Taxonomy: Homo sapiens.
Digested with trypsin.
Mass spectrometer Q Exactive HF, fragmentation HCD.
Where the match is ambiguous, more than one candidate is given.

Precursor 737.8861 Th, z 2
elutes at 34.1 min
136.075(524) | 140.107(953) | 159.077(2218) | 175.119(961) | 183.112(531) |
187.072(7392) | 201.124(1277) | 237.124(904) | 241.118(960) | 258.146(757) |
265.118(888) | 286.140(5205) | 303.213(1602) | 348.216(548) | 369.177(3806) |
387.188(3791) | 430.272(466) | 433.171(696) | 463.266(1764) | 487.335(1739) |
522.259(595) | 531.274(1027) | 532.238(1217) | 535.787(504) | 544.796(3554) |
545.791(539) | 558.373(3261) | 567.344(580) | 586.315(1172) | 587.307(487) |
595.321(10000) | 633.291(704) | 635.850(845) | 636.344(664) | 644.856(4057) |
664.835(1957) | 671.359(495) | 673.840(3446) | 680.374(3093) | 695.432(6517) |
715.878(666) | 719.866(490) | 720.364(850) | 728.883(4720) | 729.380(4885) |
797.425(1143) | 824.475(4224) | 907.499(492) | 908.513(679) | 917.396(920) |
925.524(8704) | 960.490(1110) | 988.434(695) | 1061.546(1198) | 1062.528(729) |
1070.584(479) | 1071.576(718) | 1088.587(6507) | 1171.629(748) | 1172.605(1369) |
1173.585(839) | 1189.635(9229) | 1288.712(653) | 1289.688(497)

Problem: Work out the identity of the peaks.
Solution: y2 +RK = 303.213, y3 +K(prop) = 487.335, y4 +A = 558.373, y5 +H = 695.432, y6 +E = 824.475, y7 +T = 925.524, y7(2+) = 463.266, y8 +Y = 1088.587, y8(2+) = 544.796, y9 +T = 1189.635, y9(2+) = 595.321, y10 +V = 1288.712, y10(2+) = 644.856, y11(2+) +A = 680.374, b2 +DA = 187.072, b3 +V = 286.140, b4 +T = 387.188, b8 = 917.396, b9 +A = 988.434, b11(2+) +K(prop)R = 664.835, y8-H2O = 1070.584, y8-H2O(2+) = 535.787, y9-H2O = 1171.629, y9-NH3 = 1172.605, y9-H2O(2+) = 586.315, y10-H2O(2+) = 635.850, y10-NH3(2+) = 636.344, b4-H2O = 369.177, b5-H2O = 532.238, b6-H2O = 633.291, a2 = 159.077, a3 = 258.146, precursor-H2O(2+) = 728.883, precursor-NH3(2+) = 729.380, internal VT-H2O = 183.112, internal VT = 201.124, internal TY-CO = 237.124, internal TY = 265.118, imm. Y = 136.075

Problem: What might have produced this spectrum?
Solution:
  DAVTYTEHAK(prop)RK	0.90

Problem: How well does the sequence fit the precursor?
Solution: The calculated value is m/z 737.8861, and the resulting error is 0.0 ppm.

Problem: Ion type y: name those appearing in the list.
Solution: y2, y3, y4, y5, y6, y7, y8, y9, y10 and y11.

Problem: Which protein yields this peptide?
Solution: Histone H4 (H4C1, P62805), residues 69 to 80.